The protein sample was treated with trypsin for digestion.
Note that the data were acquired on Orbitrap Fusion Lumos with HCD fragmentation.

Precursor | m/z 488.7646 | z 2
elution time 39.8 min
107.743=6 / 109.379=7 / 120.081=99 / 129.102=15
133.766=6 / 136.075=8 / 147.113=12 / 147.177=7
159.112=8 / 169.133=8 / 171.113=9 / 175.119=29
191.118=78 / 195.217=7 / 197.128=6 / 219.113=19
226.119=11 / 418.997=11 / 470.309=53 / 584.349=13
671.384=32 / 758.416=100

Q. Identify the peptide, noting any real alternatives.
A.
  AFSSNPVVR, high

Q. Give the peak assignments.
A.
120.081  imm(F)
169.133  int. PV-CO
175.119  y1
191.118  a2
197.128  int. PV
219.113  b2
470.309  y4
584.349  y5
671.384  y6
758.416  y7

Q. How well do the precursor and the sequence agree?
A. Calculation gives m/z 488.7642, hence an error of +0.9 ppm.